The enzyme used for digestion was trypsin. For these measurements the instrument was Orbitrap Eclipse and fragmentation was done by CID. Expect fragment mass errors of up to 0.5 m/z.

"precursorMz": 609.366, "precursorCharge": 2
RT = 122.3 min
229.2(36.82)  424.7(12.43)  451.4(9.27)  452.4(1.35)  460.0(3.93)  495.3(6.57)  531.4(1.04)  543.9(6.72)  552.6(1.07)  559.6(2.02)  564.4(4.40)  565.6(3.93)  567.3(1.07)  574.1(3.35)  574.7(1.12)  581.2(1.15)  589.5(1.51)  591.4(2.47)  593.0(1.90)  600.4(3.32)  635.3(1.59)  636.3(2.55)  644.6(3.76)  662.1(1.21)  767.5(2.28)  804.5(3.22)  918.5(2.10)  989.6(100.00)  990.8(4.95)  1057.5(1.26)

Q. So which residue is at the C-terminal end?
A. Leucine or isoleucine, symbol L/I.

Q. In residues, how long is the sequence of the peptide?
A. 9 residues.

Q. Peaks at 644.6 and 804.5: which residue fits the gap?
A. A residue mass of 160.0, that of cysteine (C) with carbamidomethylation, matches the observed gap of 159.9.

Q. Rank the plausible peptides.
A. [TMTpro]-LLLC[Carbamidomethyl]GGAPL
Conf.: 99%

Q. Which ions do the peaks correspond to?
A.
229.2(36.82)[y2]  424.7(12.43)[?]  451.4(9.27)[?]  452.4(1.35)[?]  460.0(3.93)[?]  495.3(6.57)[?]  531.4(1.04)[?]  543.9(6.72)[?]  552.6(1.07)[?]  559.6(2.02)[?]  564.4(4.40)[?]  565.6(3.93)[?]  567.3(1.07)[?]  574.1(3.35)[?]  574.7(1.12)[?]  581.2(1.15)[?]  589.5(1.51)[?]  591.4(2.47)[?]  593.0(1.90)[?]  600.4(3.32)[parent-H2O++]  635.3(1.59)[?]  636.3(2.55)[?]  644.6(3.76)[b3]  662.1(1.21)[?]  767.5(2.28)[?]  804.5(3.22)[b4]  918.5(2.10)[b6]  989.6(100.00)[b7]  990.8(4.95)[b7 iso1]  1057.5(1.26)[?]